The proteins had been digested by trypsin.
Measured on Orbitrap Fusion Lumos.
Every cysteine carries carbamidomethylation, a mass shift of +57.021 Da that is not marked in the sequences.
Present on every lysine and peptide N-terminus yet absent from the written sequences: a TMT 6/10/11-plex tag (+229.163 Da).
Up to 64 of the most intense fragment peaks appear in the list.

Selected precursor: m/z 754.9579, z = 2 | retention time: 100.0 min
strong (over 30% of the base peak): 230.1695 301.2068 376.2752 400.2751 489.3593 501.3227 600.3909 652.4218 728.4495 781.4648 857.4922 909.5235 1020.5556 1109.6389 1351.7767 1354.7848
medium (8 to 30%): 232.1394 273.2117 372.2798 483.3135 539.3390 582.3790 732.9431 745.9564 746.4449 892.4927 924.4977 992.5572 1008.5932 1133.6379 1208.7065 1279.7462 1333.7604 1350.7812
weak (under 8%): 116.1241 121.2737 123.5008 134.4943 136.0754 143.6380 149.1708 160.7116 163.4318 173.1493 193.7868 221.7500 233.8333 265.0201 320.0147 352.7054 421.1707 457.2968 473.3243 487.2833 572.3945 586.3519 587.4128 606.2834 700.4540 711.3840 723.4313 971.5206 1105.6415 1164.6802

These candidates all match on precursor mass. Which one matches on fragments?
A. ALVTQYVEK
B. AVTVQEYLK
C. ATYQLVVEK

The answer is B. In terms of matched b and y ions, the counts are 4 for A, 16 for B and 4 for C.

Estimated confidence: 99%
Assignments: y1 +K at 376.28; y2 +L at 489.36; y3 +Y at 652.42; y4 +E at 781.46; y5 +Q at 909.52; y6 +V at 1008.59; y7 +T at 1109.64; y8 +V at 1208.71; b1 +A at 301.21; b2 +V at 400.28; b3 +T at 501.32; b4 +V at 600.39; b5 +Q at 728.45; b6 +E at 857.49; b7 +Y at 1020.56; b8 +L at 1133.64; y5-NH3 at 892.49; b3-H2O at 483.31; b4-H2O at 582.38; a1 at 273.21; a2 at 372.28; a3 at 473.32; a4 at 572.39; a5 at 700.45; a7 at 992.56; a8 at 1105.64; prec-H2O(2+) at 745.96; prec-NH3(2+) at 746.44; int(QEY) at 421.17; imm. Y at 136.08; whole tag at 230.17